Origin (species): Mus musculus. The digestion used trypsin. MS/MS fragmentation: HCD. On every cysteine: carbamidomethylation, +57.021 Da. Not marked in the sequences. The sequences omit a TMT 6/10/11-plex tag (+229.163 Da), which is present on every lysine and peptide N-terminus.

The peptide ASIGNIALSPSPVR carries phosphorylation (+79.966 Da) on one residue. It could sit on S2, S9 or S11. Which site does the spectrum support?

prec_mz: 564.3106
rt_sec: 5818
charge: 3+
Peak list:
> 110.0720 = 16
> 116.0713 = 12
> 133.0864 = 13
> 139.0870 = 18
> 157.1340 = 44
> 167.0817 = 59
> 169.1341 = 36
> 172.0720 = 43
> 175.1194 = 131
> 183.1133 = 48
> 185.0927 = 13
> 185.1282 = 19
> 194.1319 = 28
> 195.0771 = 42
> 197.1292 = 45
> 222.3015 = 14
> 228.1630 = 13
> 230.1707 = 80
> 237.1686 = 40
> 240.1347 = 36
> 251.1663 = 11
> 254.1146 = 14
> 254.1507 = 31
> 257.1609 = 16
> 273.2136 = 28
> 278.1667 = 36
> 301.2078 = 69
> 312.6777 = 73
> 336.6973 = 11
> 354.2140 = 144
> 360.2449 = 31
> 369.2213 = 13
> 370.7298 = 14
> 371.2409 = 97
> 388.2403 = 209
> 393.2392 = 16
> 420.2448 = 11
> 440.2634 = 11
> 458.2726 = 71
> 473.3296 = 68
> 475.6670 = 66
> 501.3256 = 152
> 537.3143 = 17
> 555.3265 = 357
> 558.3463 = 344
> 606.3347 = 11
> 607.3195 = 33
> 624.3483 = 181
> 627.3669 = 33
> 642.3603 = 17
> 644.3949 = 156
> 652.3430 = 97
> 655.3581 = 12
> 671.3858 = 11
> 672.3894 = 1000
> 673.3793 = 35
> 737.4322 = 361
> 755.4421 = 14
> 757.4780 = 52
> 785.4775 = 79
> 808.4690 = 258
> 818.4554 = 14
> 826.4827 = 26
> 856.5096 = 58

The ion evidence from y5^2 at 278.1667, y4 at 458.2726 and y5 at 555.3265 matches a modified S9 and not a modification on S11. The fragment evidence, b2 at 388.2403, b4 at 558.3463 and b5 at 672.3894, agrees with S9 but not with S2. Position of the modification: S9. Written out: ASIGNIALS(ph)PSPVR.

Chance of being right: 99%
Fragment matches: [(672.3894, "b5"), (737.4322, "y7-H3PO4"), (555.3265, "y5"), (558.3463, "b4"), (808.4690, "y8-H3PO4"), (388.2403, "b2"), (624.3483, "y6-H3PO4"), (644.3949, "a5"), (501.3256, "b3"), (354.2140, "y3-NH3"), (175.1194, "y1"), (371.2409, "y3"), (652.3430, "y12^2"), (230.1707, "intact tag"), (785.4775, "b6"), (312.6777, "y6-H3PO4^2"), (458.2726, "y4"), (301.2078, "b1"), (473.3296, "a3"), (167.0817, "PS-H2O internal"), (856.5096, "b7"), (757.4780, "a6"), (197.1292, "PV internal"), (157.1340, "IA-CO internal"), (172.0720, "GN internal"), (169.1341, "PV-CO internal"), (278.1667, "y5^2"), (360.2449, "a2"), (273.2136, "a1"), (185.1282, "IA internal"), (537.3143, "y5-H2O"), (257.1609, "y2-NH3"), (185.0927, "PS internal"), (369.2213, "y7-H3PO4^2"), (655.3581, "b5-NH3"), (440.2634, "y4-H2O")]